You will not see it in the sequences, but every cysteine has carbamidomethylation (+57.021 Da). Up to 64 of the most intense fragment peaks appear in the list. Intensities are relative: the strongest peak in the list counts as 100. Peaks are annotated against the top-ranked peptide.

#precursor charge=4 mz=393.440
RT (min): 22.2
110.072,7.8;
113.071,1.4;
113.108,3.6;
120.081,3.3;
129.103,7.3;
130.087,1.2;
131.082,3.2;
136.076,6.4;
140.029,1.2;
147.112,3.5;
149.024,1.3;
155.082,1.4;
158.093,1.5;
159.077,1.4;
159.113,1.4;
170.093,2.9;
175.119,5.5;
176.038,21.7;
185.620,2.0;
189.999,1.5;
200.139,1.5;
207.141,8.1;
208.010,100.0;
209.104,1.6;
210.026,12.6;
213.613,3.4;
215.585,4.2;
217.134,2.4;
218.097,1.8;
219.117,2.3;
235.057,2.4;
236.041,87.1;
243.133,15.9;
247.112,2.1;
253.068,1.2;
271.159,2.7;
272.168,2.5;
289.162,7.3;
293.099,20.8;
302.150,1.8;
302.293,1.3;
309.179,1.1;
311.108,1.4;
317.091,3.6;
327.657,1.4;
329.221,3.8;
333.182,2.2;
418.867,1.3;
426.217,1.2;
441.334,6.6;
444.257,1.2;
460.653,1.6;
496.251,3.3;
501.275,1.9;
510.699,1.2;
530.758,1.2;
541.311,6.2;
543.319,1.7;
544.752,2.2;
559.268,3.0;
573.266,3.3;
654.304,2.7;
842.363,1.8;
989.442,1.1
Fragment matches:
175.119 y1
289.162 y3
426.217 y4
213.613 y4++
654.304 y8
327.657 y8++
842.363 y10
989.442 y11
185.620 b3++
243.133 b4++
544.752 b11++
573.266 b12++
158.093 y1-NH3
110.072 immonium H
120.081 immonium F
What it could be:
- GRRDPFGMGGGGHGGR [probable]
Modifications: none
Monoisotopic mass: 1569.7331 Da
Intensity explained: 14%
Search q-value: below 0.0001
Order not fixed by the main ion series: G1-R3, G7-M8

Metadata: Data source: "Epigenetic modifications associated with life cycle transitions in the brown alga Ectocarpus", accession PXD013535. Material from Ectocarpus siliculosus was analysed. Sample conditions: strain: Ec32; material: histones from isolated nuclei; extract: acid-extracted histones, SDS-PAGE gel band, protease digest. Proteins were cut into peptides with trypsin. These are HCD spectra acquired on Q Exactive HF-X.